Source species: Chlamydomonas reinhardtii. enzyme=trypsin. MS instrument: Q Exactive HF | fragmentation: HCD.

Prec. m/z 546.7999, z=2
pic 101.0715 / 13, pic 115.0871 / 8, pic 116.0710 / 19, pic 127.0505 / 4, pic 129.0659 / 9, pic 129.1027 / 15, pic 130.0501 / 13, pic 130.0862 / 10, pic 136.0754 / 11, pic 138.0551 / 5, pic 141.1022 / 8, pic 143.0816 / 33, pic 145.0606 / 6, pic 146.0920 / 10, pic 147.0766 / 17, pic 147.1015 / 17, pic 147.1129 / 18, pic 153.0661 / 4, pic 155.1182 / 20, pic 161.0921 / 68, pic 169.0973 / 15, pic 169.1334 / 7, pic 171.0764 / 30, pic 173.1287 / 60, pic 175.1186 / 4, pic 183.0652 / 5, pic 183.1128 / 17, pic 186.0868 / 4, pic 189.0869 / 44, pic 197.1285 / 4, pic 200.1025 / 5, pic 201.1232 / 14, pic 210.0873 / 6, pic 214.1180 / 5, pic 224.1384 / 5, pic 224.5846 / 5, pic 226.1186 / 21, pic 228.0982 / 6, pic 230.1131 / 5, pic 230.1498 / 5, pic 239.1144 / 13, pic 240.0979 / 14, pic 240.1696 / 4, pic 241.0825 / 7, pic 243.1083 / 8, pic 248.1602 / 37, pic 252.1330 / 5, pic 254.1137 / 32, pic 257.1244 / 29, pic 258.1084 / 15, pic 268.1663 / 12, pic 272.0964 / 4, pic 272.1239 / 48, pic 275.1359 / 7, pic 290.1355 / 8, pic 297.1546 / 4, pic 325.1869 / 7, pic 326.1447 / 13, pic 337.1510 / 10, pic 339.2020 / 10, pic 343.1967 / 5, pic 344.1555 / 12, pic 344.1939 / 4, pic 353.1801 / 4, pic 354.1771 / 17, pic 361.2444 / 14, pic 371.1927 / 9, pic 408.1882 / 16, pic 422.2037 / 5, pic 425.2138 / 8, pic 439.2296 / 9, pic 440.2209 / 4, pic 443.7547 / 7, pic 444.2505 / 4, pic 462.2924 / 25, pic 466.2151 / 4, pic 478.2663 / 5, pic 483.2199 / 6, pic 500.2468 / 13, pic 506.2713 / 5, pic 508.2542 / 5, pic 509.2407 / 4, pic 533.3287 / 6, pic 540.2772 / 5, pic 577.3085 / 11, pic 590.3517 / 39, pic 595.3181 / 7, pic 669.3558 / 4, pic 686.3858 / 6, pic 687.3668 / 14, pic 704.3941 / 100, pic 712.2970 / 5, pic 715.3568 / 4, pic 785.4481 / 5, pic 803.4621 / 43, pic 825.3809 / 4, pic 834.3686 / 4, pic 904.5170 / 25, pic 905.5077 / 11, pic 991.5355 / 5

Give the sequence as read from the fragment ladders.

Precursor (2+) at m/z 546.7999: neutral mass 1091.585 Da.

y series, C-terminal residue first, counted from water plus a proton (19.018):
y1 147.1129: +128.0951 = K
y2 248.1602: +101.0473 = T
y3 361.2444: +113.0842 = L/I
y4 462.2924: +101.0480 = T
y5 533.3287: +71.0363 = A
y6 590.3517: +57.0230 = G
y7 704.3941: +114.0424 = N
y8 803.4621: +99.0680 = V
y9 904.5170: +101.0549 = T
y10 991.5355: +87.0185 = S
Remainder from the last y ion to MH+: 101.06 = T

b fragments, read from the N-terminus, starting with one proton (1.007):
b2 189.0869: +188.0796 = a gap that may be G + M, or S + T (this step gives no order)
b3 290.1355: +101.0486 = T

This spectrum was matched to TSTVNGATLTK, which has a computed mass of 1091.582 Da. Note that the steps do not separate L from I.

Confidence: 99%
Annotation: 101.07 internal GA-CO | 129.07 internal GA | 129.10 y1-H2O | 130.09 y1-NH3 | 147.11 y1 | 161.09 a2 | 171.08 b2-H2O | 173.13 internal TV-CO | 183.11 internal TV-H2O | 189.09 b2 | 201.12 internal TV | 214.12 internal VN | 230.11 internal GAT | 230.15 y2-H2O | 243.11 internal NGA | 248.16 y2 | 272.12 b3-H2O | 290.14 b3 | 343.20 internal GATL | 344.16 internal NGAT | 361.24 y3 | 371.19 b4-H2O | 443.75 y9-H2O 2+ | 462.29 y4 | 533.33 y5 | 590.35 y6 | 686.39 y7-H2O | 687.37 y7-NH3 | 704.39 y7 | 785.45 y8-H2O | 803.46 y8 | 904.52 y9 | 991.54 y10